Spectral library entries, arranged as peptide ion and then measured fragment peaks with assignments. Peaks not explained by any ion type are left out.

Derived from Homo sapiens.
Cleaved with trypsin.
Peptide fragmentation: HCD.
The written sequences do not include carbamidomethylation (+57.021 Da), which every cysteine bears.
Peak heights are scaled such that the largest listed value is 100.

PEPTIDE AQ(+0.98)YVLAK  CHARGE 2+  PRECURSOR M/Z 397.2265
129.102; 20 "y_1-H2O"
130.086; 12 "y_1-NH3"
136.076; 46 "imm. Y"
147.113; 26 "y_1"
157.133; 2 "int. LA-CO"
173.092; 100 "a_2"
185.128; 2 "int. LA"
185.165; 4 "int. VL-CO"
200.139; 8 "y_2-H2O"
201.087; 37 "b_2"
213.159; 6 "int. VL"
218.150; 45 "y_2"
235.143; 29 "int. YV-CO"
263.139; 39 "int. YV"
265.117; 3 "int. Q(+0.98)Y-CO"
284.196; 3 "int. VLA"
293.113; 6 "int. Q(+0.98)Y"
331.233; 58 "y_3"
364.148; 7 "b_3"
376.222; 21 "int. YVL"
392.182; 7 "int. Q(+0.98)YV"
430.302; 29 "y_4"
593.365; 90 "y_5"
722.408; 20 "y_6"
Est. probability: 0.99